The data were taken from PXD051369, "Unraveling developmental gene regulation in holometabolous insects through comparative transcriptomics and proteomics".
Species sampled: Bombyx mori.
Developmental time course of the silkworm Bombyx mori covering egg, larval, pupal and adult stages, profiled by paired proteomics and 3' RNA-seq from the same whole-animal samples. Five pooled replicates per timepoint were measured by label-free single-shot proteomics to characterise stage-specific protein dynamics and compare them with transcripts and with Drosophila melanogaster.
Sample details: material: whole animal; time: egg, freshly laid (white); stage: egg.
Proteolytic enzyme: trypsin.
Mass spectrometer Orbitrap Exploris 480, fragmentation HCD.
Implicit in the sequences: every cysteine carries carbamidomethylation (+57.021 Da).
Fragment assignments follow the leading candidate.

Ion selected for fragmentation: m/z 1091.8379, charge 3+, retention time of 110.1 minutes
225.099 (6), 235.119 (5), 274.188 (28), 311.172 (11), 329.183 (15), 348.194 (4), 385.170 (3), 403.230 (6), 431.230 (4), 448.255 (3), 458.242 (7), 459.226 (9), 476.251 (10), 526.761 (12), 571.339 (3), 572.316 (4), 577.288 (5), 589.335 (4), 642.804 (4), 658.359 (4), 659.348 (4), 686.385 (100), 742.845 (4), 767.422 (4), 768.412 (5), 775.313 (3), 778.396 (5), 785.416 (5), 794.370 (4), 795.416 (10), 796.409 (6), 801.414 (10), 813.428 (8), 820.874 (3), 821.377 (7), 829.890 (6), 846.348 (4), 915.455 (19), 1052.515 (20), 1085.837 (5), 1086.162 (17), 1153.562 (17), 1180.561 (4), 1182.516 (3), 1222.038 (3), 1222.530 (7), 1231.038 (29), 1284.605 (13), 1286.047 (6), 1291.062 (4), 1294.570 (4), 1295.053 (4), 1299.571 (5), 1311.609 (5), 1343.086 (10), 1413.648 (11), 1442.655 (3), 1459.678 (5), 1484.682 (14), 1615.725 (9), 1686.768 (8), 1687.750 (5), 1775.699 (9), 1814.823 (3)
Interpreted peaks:
ion	m/z
internal-SH	225.099
internal-HP	235.119
y2	274.188
b3-H2O	311.172
b3	329.183
internal-SIF	348.194
internal-PTGE	385.170
y3	403.230
a4	448.255
b4-H2O	458.242
b4-NH3	459.226
b4	476.251
y9++	526.761
b5-NH3	572.316
y10++	577.288
b5	589.335
y11++	642.804
b6-H2O	658.359
b6-NH3	659.348
y6	686.385
y13++	742.845
b14++	794.370
b7-H2O	795.416
y7	801.414
b7	813.428
b15-NH3++	821.377
b15++	829.890
y8	915.455
y9	1052.515
p-H2O+++	1085.837
p-NH3+++	1086.162
y10	1153.562
b11-NH3	1180.561
y21++	1182.516
y22-H2O++	1222.038
y22-NH3++	1222.530
y22++	1231.038
y11	1284.605
b23-NH3++	1286.047
y23-NH3++	1291.062
b23++	1294.570
y23++	1299.571
b12-NH3	1311.609
b24++	1343.086
y12	1413.648
b13-NH3	1442.655
b13	1459.678
y13	1484.682
y14	1615.725
y15	1686.768
y16	1814.823
Best match: QSIFISHPTGEMMQAMAEMTHNDPSVEVR, probability 0.99
PTMs: none
Chemical formula: C137H217N39O46S4
Calculated monoisotopic mass: 3272.4723 Da
Share of listed intensity explained: 90%
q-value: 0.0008
Observed mass: 3272.492 Da
Stretches of unproven order: Q1-I3, T9-M13, S25-V26, V28-R29